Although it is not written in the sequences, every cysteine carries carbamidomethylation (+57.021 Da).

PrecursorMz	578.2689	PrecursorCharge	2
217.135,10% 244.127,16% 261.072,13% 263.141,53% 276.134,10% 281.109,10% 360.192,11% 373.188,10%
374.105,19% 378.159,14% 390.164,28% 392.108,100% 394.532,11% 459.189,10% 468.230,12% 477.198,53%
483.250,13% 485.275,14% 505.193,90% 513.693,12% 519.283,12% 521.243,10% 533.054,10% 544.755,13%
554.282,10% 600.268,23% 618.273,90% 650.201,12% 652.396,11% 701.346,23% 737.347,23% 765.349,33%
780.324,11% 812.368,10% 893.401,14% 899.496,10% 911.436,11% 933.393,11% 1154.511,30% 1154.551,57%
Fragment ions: [(263.141, "y2"), (392.108, "b3"), (505.193, "b4"), (618.273, "b5"), (765.349, "b6"), (893.401, "b7"), (521.243, "y4-NH3"), (374.105, "b3-H2O"), (554.282, "b5-CH4SO"), (600.268, "b5-H2O"), (701.346, "b6-CH4SO"), (477.198, "a4"), (737.347, "a6"), (276.134, "FQ internal"), (390.164, "M(+15.99)EI internal")]
Candidates: {"DM(+15.99)EILFQPF": 0.98}
Mods: oxidation on M2; Elemental formula: C54H78N10O16S; Calculated monoisotopic mass: 1154.5318 Da; Error: -7.4 ppm; Share of listed intensity explained: 62%; Cleavages seen: 5 of 8; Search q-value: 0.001

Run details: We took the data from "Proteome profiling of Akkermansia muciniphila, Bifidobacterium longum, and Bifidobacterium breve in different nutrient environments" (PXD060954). The sample material stems from Akkermansia muciniphila ATCC BAA-835. Sample details: strain: ATCC BAA-835; treatment: monoculture; medium: BHI base medium; material: cell pellet; time: 24 h. The proteins were cleaved with trypsin. Data acquired on timsTOF Pro.